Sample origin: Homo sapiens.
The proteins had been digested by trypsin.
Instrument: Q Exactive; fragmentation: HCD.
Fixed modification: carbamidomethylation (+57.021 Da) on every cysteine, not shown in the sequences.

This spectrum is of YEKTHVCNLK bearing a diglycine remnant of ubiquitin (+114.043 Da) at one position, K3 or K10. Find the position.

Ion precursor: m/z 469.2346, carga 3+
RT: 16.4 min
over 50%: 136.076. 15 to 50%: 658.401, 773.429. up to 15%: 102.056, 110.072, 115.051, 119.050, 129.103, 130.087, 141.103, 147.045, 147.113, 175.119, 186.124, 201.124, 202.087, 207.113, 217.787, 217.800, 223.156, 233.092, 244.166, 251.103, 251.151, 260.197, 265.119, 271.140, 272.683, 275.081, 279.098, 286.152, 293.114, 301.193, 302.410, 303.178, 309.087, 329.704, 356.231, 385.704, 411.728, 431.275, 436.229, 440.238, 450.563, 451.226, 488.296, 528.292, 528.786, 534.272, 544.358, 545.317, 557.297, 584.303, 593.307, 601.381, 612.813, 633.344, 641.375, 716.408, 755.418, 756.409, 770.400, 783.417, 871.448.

y1 at 147.113, y4 at 534.272 and y5 at 633.344 can be matched with the modification on K3, but not with it on K10. The modification is placed on K3, which gives YEK(gg)THVCNLK.

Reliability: confident
What each peak is:
- y1, 147.113
- y2, 260.197
- y4, 534.272
- y5, 633.344
- y6, 770.400
- y6^2+, 385.704
- y7, 871.448
- y7^2+, 436.229
- y8^2+, 557.297
- b2, 293.114
- y1-H2O, 129.103
- y1-NH3, 130.087
- y3-H2O, 356.231
- y9-H2O^2+, 612.813
- a2, 265.119
- int(CN), 275.081
- immonium E, 102.056
- immonium H, 110.072
- immonium Y, 136.076